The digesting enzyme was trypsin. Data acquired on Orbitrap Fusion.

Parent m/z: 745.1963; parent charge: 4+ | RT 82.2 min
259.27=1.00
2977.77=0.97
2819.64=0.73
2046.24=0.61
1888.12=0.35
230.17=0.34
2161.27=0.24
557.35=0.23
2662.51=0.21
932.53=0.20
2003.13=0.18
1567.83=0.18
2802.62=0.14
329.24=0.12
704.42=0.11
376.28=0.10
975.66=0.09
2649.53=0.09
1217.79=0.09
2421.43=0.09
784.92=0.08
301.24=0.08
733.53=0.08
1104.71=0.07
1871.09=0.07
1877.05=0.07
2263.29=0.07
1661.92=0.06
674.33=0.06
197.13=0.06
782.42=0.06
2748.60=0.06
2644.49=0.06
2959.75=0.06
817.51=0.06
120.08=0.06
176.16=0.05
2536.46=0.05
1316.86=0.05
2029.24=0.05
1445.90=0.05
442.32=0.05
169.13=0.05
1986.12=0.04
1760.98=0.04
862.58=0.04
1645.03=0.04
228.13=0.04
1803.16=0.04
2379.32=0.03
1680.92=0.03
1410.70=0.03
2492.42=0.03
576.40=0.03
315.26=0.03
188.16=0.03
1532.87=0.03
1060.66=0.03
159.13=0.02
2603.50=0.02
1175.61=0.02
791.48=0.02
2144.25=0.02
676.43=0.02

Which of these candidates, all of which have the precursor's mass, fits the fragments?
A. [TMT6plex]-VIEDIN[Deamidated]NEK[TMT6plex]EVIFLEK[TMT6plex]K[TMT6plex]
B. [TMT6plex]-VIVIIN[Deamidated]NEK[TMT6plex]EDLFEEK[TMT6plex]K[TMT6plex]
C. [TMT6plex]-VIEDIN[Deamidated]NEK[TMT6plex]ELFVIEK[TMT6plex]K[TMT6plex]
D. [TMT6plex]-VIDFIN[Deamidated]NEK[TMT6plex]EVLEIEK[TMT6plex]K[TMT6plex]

Answer: D

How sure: firm
Matched peaks:
2977.77 → precursor
2046.24 → y11
230.17 → cleaved tag
2161.27 → y12
557.35 → b3
932.53 → b6
329.24 → b1
704.42 → b4
376.28 → y1
975.66 → y4
2649.53 → y16
1217.79 → y6
2421.43 → y14
301.24 → a1
733.53 → y2
1104.71 → y5
1661.92 → b10
817.51 → b5
120.08 → immonium F
2536.46 → y15
1316.86 → y7
2029.24 → y11-NH3
1445.90 → y8
442.32 → b2
1760.98 → b11
862.58 → y3
1803.16 → y9
1532.87 → b9
1175.61 → b8
2144.25 → y12-NH3
676.43 → a4